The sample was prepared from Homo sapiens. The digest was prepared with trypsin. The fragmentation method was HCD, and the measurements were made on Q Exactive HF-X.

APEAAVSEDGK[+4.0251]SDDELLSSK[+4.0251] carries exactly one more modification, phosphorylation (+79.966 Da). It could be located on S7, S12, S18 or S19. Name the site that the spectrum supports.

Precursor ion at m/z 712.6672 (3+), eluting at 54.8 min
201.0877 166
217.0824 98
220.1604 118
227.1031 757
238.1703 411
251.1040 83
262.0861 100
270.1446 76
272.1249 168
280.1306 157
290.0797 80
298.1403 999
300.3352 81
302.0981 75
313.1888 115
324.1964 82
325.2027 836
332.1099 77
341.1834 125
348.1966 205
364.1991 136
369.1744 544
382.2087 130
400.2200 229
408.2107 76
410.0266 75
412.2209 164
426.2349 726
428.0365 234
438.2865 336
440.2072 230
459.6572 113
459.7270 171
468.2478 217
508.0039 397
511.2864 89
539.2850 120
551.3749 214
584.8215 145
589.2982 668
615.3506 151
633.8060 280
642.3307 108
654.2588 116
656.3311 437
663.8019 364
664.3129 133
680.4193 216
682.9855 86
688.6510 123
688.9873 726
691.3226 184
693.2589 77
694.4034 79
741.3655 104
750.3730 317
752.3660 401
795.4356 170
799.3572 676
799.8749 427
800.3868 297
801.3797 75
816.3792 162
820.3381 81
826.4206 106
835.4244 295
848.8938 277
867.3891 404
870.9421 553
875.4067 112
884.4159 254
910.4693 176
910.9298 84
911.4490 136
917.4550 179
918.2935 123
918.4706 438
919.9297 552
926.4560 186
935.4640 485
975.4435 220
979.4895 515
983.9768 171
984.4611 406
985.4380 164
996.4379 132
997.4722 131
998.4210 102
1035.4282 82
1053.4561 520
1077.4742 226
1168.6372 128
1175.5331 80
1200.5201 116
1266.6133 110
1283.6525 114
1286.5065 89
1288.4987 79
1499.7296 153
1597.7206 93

Putting the modification on S12 matches y11++ at 633.8060, y12++ at 691.3226 and y9 at 1077.4742; putting it on S7 does not. S12 accounts for y3 at 325.2027, y4 at 438.2865 and y6 at 680.4193, which S18 cannot do. A modification at S12 accounts for y2 at 238.1703, y3 at 325.2027 and y4 at 438.2865, whereas one at S19 does not. Site: S12. Peptide: APEAAVSEDGK[+4.0251]S[+79.9663]DDELLSSK[+4.0251].

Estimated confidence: high
Fragment assignments:
| m/z | ion |
|---|---|
| 201.0877 | int EA |
| 217.0824 | int SE |
| 220.1604 | y2-H2O |
| 227.1031 | int PE |
| 238.1703 | y2 |
| 270.1446 | a3 |
| 272.1249 | int EAA |
| 280.1306 | b3-H2O |
| 298.1403 | b3 |
| 302.0981 | int EDG |
| 325.2027 | y3 |
| 332.1099 | int SED |
| 341.1834 | a4 |
| 369.1744 | b4 |
| 412.2209 | a5 |
| 438.2865 | y4 |
| 440.2072 | b5 |
| 468.2478 | int PEAAV |
| 511.2864 | a6 |
| 539.2850 | b6 |
| 551.3749 | y5 |
| 584.8215 | y11-H3PO4++ |
| 633.8060 | y11++ |
| 642.3307 | y12-H3PO4++ |
| 680.4193 | y6 |
| 688.9873 | y19+++ |
| 691.3226 | y12++ |
| 750.3730 | y14-H3PO4++ |
| 795.4356 | y7 |
| 799.3572 | y14++ |
| 835.4244 | y16-H3PO4++ |
| 848.8938 | y15++ |
| 870.9421 | y17-H3PO4++ |
| 875.4067 | y16-H2O++ |
| 884.4159 | y16++ |
| 910.4693 | y8 |
| 910.9298 | y17-H2O++ |
| 919.9297 | y17++ |
| 935.4640 | y18-H3PO4++ |
| 975.4435 | y18-H2O++ |
| 979.4895 | y9-H3PO4 |
| 983.9768 | y19-H3PO4++ |
| 984.4611 | y18++ |
| 1077.4742 | y9 |
| 1168.6372 | y11-H3PO4 |
| 1266.6133 | y11 |
| 1283.6525 | y12-H3PO4 |
| 1499.7296 | y14-H3PO4 |
| 1597.7206 | y14 |